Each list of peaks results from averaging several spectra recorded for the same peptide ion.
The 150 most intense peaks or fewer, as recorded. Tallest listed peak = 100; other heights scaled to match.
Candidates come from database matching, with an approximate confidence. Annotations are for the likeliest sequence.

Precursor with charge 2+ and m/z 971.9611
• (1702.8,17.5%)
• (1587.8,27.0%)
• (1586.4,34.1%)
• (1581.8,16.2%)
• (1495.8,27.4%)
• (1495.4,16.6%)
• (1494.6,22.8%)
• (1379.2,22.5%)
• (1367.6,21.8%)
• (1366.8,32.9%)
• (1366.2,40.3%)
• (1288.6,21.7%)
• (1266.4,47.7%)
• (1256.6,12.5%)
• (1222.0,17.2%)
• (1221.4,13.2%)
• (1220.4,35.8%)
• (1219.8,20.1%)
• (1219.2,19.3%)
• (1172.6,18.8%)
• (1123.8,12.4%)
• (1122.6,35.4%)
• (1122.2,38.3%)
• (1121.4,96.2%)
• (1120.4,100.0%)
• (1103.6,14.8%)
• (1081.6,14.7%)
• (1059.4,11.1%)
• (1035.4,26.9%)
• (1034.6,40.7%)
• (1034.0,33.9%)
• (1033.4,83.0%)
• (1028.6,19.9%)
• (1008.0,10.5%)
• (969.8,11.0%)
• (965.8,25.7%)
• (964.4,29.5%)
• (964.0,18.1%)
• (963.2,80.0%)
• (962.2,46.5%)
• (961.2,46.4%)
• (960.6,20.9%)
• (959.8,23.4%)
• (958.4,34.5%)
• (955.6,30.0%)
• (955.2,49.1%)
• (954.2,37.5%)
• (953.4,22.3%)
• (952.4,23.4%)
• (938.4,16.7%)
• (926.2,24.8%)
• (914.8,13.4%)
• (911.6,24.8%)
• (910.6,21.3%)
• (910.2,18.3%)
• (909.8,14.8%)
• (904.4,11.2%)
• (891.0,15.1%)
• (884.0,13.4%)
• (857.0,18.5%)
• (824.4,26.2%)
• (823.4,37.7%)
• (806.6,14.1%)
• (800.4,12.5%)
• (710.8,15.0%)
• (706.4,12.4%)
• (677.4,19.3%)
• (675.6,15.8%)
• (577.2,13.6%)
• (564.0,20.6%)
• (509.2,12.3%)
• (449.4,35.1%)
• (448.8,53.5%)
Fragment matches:
m/z 449.4: y3 +NC[+57.0215]R
m/z 564.0: y4 +D
m/z 677.4: y5 +L
m/z 1033.4: y8 +PC[+57.0215]V
m/z 1120.4: y9 +S
m/z 1366.2: y11 +FV
m/z 1586.4: y13 +GY
m/z 577.2: b5
m/z 823.4: b7 +FV
m/z 910.2: b8 +S
m/z 1266.4: b11 +PC[+57.0215]V
m/z 1494.6: b13 +LD
m/z 706.4: b6-H2O
m/z 963.2: precursor-H2O(2+)
m/z 1495.4: b13 iso1
Proposed peptide: LKDGYFVSPC[+57.0215]VLDNC[+57.0215]R
Posterior probability: 99%
Close rivals: none
Modified residues: carbamidomethylation on C10 and carbamidomethylation on C15
Formula: C84H131N23O26S2
Monoisotopic mass: 1941.9077 Da
Backbone bonds with an ion: 7 of 15
Residues the ladder does not order: L1-D3, G4-Y5, F6-V7, P9-V11, N14-R16

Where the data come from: Material from Danio rerio was analysed. The spectra were recorded with CID fragmentation. Fragment tolerance: 0.5 m/z.